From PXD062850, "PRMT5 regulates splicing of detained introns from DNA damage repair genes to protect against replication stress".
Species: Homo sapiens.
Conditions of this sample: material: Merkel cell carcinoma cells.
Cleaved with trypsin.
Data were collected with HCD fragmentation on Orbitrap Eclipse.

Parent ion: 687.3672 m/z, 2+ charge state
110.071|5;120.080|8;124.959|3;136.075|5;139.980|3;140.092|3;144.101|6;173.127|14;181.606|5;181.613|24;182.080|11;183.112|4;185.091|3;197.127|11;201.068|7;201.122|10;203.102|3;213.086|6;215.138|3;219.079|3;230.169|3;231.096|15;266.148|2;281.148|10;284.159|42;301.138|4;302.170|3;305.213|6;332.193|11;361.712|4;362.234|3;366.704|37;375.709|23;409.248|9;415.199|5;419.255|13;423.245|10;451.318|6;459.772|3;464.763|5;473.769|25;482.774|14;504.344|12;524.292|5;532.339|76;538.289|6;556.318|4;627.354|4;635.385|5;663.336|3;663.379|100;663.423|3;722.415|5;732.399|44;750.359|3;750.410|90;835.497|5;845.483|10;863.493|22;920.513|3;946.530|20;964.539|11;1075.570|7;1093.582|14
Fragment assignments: y1 +Y (182.080), y2 +V (281.148), b1 +(+304.21)-G (362.234), b2 +G (419.255), b3 +I (532.339), b4 +M (663.379), b5 +S (750.410), b6 +L (863.493), b7 +T (964.539), b8 +E (1093.582), b5-H2O (732.399), b6-H2O (845.483), b7-H2O (946.530), b8-H2O (1075.570), a3 (504.344), a4 (635.385), a5 (722.415), a6 (835.497), int(SL-CO) (173.127), int(SL-H2O) (183.112), int(LT-H2O) (197.127), int(MS-H2O) (201.068), int(SL) (201.122), int(TE-CO) (203.102), int(TE-H2O) (213.086), int(LT) (215.138), int(MS) (219.079), int(TE) (231.096), int(SLT-H2O) (284.159), int(SLT) (302.170), Imm-Y (136.075), tag ion (305.213)
Plausible peptides:
* (+304.21)-GGIMSLTEVY, 0.99
Formula: C55[13C]7H101N11[15N]2O19S | Calculated mass: 1372.7233 Da | Intensity explained: 70% | Bond coverage: 9 of 9 | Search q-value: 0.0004 | Protein's organism: Homo sapiens | Observed mass: 1372.720 Da